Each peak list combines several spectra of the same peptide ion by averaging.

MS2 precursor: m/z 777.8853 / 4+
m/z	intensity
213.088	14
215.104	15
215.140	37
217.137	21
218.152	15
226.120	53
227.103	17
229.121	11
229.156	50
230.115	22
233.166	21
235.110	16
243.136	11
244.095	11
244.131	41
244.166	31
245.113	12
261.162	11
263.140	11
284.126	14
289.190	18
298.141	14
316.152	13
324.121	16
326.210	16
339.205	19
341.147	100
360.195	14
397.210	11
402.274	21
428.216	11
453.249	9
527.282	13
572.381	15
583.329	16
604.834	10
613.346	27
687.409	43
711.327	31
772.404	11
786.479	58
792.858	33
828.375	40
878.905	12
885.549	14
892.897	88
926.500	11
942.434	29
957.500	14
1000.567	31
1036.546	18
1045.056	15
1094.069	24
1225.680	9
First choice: VDTIEEHIMHSEYAEVPQDVVDAVLAAK (high, 99%)
Theoretical neutral mass: 3107.5121 Da
Peak annotations:
215.10,b2
215.14,internal TI
218.15,y2
226.12,internal PQ
229.12,internal EV
235.11,internal YA
243.14,internal IE
244.10,internal QD
289.19,y3
298.14,b3-H2O
316.15,b3
341.15,internal PQD
397.21,internal AEVP
402.27,y4
572.38,y6
604.83,y12-NH3++
613.35,y12++
687.41,y7
711.33,b12++
786.48,y8
792.86,b13++
828.38,b14++
885.55,y9
892.90,b15++
942.43,b16++
1000.57,y10
1225.68,y12

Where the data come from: The sample was sourced from Escherichia coli. The experiment used HCD for fragmentation.